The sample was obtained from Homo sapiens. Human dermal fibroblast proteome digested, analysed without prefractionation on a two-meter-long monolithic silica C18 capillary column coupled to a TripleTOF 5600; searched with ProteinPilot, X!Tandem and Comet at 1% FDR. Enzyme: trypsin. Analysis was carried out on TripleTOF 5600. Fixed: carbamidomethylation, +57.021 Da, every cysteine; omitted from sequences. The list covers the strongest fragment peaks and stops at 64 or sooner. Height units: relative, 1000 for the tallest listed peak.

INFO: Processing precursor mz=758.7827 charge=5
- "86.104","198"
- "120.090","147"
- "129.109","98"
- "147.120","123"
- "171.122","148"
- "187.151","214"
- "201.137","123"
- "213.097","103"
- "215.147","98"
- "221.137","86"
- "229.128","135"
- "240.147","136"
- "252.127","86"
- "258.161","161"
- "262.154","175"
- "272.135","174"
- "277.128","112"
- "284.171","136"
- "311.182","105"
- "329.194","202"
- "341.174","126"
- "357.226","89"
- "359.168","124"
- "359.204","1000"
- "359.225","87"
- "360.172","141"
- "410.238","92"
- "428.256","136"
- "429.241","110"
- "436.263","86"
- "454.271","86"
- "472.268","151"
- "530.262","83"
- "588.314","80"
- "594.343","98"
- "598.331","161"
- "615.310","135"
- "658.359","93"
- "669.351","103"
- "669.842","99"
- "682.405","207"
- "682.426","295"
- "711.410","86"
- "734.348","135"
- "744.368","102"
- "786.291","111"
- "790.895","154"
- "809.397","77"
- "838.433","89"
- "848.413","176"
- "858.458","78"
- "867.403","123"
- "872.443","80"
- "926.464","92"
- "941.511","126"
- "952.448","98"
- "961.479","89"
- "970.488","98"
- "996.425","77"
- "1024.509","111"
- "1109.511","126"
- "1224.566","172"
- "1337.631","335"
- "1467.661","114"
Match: VASVASTLETTFETISTLSGVDLENGTCSHPLIPDK [probable, 90%]
PTMs: only the fixed ones
Formula: C163H265N41O60S
Intensity explained: 20%
Protein match: Isoleucine--tRNA ligase, mitochondrial (IARS2, Q9NSE4)
Taxon: Homo sapiens
Residues whose order the peaks leave open: V1-A5, S6-E9, T10-S19, G20-V21, E24-S29, P31-L32, I33-K36
Fragment assignments: 410.238 is y7(2+), 428.256 is b5, 454.271 is y4-18, 472.268 is y4, 598.331 is b7-18, 682.405 is y6, 711.410 is b8-18, 734.348 is y13(2+), 790.895 is y14(2+), 848.413 is y15(2+), 858.458 is b9, 926.464 is y17(2+), 941.511 is b10-18, 1467.661 is y13